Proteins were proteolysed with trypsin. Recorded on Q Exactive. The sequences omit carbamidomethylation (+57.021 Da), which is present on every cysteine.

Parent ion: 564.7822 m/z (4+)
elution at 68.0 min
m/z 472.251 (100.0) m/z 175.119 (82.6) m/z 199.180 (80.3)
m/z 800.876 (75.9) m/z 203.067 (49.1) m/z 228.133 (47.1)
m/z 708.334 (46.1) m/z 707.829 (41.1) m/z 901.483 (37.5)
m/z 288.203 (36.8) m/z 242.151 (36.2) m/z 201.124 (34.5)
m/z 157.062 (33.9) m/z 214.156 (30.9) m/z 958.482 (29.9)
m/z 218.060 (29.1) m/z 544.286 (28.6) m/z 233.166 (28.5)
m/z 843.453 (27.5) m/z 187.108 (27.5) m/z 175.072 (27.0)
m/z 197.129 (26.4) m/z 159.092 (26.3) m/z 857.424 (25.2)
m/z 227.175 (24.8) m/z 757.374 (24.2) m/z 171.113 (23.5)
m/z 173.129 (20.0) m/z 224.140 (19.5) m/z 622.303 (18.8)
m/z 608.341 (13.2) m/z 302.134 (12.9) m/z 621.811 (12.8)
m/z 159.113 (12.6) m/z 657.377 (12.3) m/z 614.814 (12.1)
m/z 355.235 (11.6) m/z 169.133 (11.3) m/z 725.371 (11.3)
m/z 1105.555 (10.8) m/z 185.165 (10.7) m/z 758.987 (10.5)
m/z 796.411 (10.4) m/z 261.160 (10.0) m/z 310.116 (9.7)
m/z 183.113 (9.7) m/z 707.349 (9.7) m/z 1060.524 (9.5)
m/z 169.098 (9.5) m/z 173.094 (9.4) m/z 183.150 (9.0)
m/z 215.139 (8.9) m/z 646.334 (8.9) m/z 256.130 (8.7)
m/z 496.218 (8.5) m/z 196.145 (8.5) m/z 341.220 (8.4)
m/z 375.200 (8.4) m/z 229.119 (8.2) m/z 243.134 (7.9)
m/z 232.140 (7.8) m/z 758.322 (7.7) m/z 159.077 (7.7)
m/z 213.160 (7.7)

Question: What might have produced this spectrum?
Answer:
  SDVQLISVGDHFDWGKPAER | 99%

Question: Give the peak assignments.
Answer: W immonium = 159.092, a2 = 175.072, y1 = 175.119, b2 = 203.067, b3 = 302.134, GDH internal = 310.116, VQL internal = 341.220, QLI internal = 355.235, y3 = 375.200, y4 = 472.251, y10++ = 621.811, y6 = 657.377, b13++ = 707.349, y12++ = 707.829, y12++ M+1 = 708.334, b7-H2O = 725.371, y13++ = 757.374, y14++ = 800.876, y7 = 843.453, y15++ = 857.424, y8 = 958.482, y9 = 1105.555

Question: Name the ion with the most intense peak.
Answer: That's y4 at m/z 472.251, in other words the last 4 residues (PAER), charge 1+.

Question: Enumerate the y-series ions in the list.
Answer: y1, y3, y4, y6, y7, y8, y9, y10, y12, y13, y14 and y15.

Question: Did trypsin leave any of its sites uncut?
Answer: Zero missed sites.

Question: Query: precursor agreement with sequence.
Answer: The m/z should be 564.7816 in theory, so the error is +1.2 ppm.